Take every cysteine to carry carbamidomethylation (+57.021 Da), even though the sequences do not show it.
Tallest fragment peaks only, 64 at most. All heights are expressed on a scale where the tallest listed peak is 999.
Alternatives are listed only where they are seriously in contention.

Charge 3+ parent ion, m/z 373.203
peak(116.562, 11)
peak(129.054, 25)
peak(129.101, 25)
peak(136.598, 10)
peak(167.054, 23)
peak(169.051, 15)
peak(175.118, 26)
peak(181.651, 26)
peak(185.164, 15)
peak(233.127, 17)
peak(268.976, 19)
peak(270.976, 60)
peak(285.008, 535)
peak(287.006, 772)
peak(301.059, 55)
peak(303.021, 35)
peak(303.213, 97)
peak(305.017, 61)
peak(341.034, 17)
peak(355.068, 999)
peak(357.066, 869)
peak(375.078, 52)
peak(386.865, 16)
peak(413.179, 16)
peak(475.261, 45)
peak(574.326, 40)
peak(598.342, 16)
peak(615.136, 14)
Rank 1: QNSTLVGDKR [very likely]
Modified residues: none
Molecular formula: C45H80N16O17
Calculated mass: 1116.5887 Da
Explained intensity: 6%
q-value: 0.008
From protein: ATPase family AAA domain-containing protein 2 (ATAD2, Q6PL18)
Taxon: Homo sapiens
Order not fixed by the main ion series: Q1-L5, G7-D8
Marked peaks:
* 175.12 = y1
* 303.21 = y2
* 413.18 = b4-H2O
* 475.26 = y4
* 574.33 = y5

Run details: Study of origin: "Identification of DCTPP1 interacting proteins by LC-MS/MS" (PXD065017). The material is from Homo sapiens. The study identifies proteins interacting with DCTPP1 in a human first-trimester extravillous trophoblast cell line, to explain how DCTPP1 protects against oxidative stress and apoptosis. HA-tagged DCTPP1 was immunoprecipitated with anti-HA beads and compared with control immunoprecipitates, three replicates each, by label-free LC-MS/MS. Sample details: strain: HTR-8/SVneo; material: cell lysate; treatment: anti-HA immunoprecipitation; extract: anti-HA immunoprecipitate, in-gel tryptic digest. Proteins were digested with trypsin. Instrument used: Orbitrap Eclipse. Processing: isotope clusters collapsed and converted to charge 1; other peaks left as measured.